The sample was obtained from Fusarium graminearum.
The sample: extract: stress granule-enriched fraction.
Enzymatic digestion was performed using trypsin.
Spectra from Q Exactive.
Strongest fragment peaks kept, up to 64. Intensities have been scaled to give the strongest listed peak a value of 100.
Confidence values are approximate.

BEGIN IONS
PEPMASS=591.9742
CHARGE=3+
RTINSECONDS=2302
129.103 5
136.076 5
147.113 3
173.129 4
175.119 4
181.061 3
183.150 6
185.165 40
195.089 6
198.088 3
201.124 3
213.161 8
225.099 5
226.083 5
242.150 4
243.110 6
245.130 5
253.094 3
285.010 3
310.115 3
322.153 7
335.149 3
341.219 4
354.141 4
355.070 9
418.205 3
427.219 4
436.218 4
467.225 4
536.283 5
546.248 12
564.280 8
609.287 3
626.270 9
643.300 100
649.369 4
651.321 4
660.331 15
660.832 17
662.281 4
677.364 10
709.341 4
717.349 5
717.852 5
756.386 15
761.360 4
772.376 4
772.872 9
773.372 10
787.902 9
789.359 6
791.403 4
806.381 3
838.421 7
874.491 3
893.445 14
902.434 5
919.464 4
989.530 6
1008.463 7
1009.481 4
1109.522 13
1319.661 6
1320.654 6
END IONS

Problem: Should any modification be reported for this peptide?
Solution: Yes, this peptide has carbamidomethylation on C14.

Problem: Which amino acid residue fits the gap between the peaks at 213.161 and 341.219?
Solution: The spacing of 128.058 matches glutamine (Q), whose residue mass is 128.059.

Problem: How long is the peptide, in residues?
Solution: 15 residues long.

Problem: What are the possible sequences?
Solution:
* VIQNPITDHLPPNC[Carbamidomethyl]R, probability 99%

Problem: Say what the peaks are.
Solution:
m/z 175.12: y1+
m/z 185.17: a2+
m/z 213.16: b2+
m/z 225.10: y3++
m/z 242.15: int. IQ
m/z 243.11: int. QN
m/z 253.09: int. DH
m/z 322.15: y5++
m/z 335.15: y2+
m/z 341.22: b3+
m/z 354.14: int. TDH
m/z 427.22: int. PITD
m/z 467.23: int. ITDH
m/z 546.25: y4+
m/z 564.28: int. PITDH
m/z 626.27: y5-NH3+
m/z 643.30: y5+
m/z 651.32: y11-H2O++
m/z 660.33: y11++
m/z 660.83: y11++ isotope
m/z 677.36: int. PITDHL
m/z 717.35: y12++
m/z 717.85: y12++ isotope
m/z 756.39: y6+
m/z 772.38: y13-H2O++
m/z 772.87: y13-NH3++
m/z 773.37: y13-NH3++ isotope
m/z 791.40: b14-H2O++
m/z 893.45: y7+
m/z 1008.46: y8+
m/z 1109.52: y9+
m/z 1319.66: y11+
m/z 1320.65: y11+ isotope

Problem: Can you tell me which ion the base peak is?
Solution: m/z 643.300 is labelled y5+, which refers to the last 5 residues (PPNCR), charge 1+.